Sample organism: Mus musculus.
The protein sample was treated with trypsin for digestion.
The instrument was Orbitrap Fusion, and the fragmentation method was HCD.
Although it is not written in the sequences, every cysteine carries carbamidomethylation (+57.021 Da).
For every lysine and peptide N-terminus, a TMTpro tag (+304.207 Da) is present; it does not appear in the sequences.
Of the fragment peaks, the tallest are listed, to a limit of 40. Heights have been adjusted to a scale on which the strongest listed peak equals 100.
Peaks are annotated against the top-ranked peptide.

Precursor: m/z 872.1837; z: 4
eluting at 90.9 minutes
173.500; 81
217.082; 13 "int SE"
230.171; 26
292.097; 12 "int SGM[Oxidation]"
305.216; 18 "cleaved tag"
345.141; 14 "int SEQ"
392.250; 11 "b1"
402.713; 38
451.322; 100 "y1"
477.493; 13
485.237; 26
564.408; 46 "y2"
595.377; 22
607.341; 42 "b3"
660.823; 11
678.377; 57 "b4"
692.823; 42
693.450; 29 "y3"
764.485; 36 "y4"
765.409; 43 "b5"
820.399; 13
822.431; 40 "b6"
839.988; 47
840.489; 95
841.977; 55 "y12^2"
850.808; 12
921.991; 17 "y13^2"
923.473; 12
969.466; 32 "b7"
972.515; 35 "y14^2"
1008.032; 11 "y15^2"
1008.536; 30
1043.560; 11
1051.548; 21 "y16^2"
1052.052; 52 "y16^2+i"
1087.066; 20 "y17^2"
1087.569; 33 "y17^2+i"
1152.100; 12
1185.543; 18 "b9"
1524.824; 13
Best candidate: SSQASGM[Oxidation]SEQASATCPPRDPEQVAELK 99%
Elemental formula: C131[13C]14H239N37[15N]4O53S2; Explained intensity: 60%; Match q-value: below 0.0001; Protein: General vesicular transport factor p115 (Uso1, Q9Z1Z0); Residues: 765-791; Taxon: Mus musculus; Measured neutral mass: 3484.706 Da; Stretches of unproven order: S2-Q3, S8-E9, P16-V23